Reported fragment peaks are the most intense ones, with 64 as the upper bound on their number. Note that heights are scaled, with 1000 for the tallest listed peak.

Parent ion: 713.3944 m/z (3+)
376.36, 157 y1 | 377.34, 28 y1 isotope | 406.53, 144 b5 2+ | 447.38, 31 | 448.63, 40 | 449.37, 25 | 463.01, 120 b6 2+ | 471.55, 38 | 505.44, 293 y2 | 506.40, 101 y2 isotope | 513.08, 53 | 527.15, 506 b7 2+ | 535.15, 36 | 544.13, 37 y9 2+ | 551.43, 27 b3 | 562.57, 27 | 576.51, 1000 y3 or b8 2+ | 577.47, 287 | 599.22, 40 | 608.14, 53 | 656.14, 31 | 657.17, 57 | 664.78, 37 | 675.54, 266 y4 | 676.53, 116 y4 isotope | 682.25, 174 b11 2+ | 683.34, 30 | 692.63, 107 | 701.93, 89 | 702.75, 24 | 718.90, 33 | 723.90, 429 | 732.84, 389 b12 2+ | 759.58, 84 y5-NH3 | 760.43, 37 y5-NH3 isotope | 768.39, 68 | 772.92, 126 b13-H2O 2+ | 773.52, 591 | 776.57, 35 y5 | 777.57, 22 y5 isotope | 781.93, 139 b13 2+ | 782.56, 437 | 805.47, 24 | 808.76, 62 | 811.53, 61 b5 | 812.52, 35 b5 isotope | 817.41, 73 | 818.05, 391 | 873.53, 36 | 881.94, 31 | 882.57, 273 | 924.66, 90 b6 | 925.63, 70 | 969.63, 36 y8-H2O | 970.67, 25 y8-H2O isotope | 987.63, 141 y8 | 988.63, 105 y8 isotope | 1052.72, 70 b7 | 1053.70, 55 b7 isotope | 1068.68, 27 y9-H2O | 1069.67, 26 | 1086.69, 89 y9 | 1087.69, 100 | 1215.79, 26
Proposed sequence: (+229.16)-AHLMEIQVN(-17.03)GGTVAEK(+229.16) (uncertain)
Precursor neutral mass: 2137.161 Da

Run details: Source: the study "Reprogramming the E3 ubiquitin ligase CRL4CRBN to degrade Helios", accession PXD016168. Sample organism: Homo sapiens. Conditions of this sample: run type: fraction series; strain: Jurkat; material: cells; health: T-cell acute lymphoblastic leukemia cell line; time: 4 hours; tmt channels: vehicle (DMSO) x3, ALV1 1 µM, ALV2 1 µM; fraction: 18. The enzyme used for digestion was trypsin. Spectra were acquired by CID fragmentation; the instrument was Orbitrap Fusion Lumos. Expect fragment mass errors of up to 0.5 m/z.